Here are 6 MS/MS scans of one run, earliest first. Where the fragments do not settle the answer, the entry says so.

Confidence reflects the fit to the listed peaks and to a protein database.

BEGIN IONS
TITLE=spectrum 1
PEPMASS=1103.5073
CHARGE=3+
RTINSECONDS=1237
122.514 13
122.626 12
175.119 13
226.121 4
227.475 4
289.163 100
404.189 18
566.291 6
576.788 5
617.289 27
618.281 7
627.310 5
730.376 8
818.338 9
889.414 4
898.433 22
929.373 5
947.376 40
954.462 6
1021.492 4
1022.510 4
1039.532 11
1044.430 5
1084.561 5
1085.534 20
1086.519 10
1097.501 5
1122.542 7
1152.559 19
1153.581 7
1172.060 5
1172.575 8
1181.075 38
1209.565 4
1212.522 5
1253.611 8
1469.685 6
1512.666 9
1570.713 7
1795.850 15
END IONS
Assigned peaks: 947.376 (b8+), 1181.075 (y22++), 617.289 (y5+), 898.433 (y16++), 1152.559 (y10+), 1795.850 (y16+), 175.119 (y1+), 818.338 (b7+), 1512.666 (b14+), 1253.611 (y11+), 730.376 (y6+), 566.291 (int(PPAATQ)), 954.462 (y8+), 1469.685 (y13+), 576.788 (y10++), 627.310 (y11++), 1044.430 (b9+), 929.373 (b8-H2O+), 1212.522 (b11+), 1097.501 (precursor-NH3+++), 1172.060 (y22-H2O++), 226.121 (int(QP)), 889.414 (y16-H2O++)
Ranking: {"KC(+57.02)EAEEAEPPAATQPQTSETPTSHLPESER as its M+1 isotope": "90%"}
Chemical formula: C136H215N39O55S; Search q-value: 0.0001

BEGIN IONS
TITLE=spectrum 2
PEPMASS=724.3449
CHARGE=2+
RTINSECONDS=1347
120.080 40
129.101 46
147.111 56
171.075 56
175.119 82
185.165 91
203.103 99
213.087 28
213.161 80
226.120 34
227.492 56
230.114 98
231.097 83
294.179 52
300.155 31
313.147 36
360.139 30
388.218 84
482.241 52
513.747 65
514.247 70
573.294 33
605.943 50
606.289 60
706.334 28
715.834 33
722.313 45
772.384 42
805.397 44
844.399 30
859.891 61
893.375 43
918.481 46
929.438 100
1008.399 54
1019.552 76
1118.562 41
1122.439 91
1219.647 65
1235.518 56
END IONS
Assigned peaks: 185.165 (a2+), 1122.439 (y10+), 175.119 (y1+), 213.161 (b2+), 1235.518 (y11+), 1008.399 (y9+), 722.313 (y6+), 893.375 (y8+), 715.834 (precursor-NH3++)
Ranking: {"LVINN(+0.98)GNGTMEER": "98%"}
Chemical formula: C58H98N18O23S; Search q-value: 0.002

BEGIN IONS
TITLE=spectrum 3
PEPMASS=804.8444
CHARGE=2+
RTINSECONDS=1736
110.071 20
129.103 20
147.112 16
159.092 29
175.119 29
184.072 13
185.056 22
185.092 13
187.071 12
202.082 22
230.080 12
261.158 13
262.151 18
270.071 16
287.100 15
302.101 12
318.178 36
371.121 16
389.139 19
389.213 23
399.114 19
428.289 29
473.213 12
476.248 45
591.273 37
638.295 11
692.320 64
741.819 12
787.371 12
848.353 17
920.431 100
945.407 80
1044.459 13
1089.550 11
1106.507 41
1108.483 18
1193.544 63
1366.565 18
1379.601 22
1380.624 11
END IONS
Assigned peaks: 920.431 (y9+), 692.320 (y7+), 1193.544 (y11+), 476.248 (y5+), 1106.507 (y10+), 591.273 (y6+), 318.178 (y3+), 159.092 (immonium W), 389.213 (y4+), 202.082 (a2+), 1379.601 (y13+), 129.103 (y1-H2O+), 399.114 (b4-NH3+), 270.071 (b3-NH3+), 147.112 (y1+), 287.100 (b3+), 261.158 (y2+), 230.080 (b2+), 187.071 (int(GE))
Ranking: {"NN(+0.98)GESWDLTDSAGNK": "95%"}
Chemical formula: C65H97N19O29

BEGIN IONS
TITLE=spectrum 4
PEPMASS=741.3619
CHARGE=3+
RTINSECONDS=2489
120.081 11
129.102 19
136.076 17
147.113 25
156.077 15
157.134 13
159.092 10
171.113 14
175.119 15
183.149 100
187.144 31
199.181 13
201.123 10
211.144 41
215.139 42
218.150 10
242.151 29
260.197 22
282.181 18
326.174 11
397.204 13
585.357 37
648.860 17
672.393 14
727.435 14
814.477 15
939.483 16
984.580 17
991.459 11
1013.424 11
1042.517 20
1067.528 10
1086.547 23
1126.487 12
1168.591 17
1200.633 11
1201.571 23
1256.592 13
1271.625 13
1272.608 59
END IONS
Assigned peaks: 242.151 (b2+), 147.113 (y1+), 129.102 (y1-H2O+), 136.076 (immonium Y), 201.123 (y2-NH3+), 1067.528 (y9+), 218.150 (y2+), 159.092 (immonium W)
Ranking: {"LQPTWNDLADKYNSLEDAK as its M+1 isotope": "30%", "LQPTWN(+0.98)DLADKYNSLEDAK": "25%"}
The extra dalton could be deamidation or an isotope peak.

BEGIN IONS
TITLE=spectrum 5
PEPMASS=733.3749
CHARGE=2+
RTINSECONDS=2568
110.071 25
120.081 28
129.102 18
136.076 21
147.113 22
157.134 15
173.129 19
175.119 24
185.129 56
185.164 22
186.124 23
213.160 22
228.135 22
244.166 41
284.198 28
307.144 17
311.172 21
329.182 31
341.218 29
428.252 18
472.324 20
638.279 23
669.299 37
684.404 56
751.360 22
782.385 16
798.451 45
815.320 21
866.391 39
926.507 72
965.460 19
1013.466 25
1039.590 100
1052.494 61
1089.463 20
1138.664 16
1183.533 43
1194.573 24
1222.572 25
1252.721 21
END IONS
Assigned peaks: no assignments
Ranking: no confident match

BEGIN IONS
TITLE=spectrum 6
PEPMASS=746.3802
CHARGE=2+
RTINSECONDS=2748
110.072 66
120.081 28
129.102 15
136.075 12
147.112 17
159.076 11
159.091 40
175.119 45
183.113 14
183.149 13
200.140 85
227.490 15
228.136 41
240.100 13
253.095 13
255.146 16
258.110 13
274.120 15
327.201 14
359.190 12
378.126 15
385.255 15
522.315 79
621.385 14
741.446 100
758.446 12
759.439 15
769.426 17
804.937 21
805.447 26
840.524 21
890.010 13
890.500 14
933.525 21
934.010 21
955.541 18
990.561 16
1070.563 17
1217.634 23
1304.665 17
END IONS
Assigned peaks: 741.446 (y6+), 175.119 (y1+), 159.091 (immonium W), 120.081 (immonium F), 1217.634 (y10+), 840.524 (y7+), 955.541 (y8+), 1304.665 (y11+), 1070.563 (y9+), 385.255 (y3+), 274.120 (b2+)
Ranking: {"WSFDDVPMKPLR as its M+1 isotope": "99%"}
Chemical formula: C69H103N17O18S; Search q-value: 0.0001

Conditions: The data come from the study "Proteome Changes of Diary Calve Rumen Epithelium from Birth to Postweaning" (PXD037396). Material from Bos taurus was analysed. Digest: trypsin. Fragmentation was carried out by HCD, with Q Exactive HF as the instrument.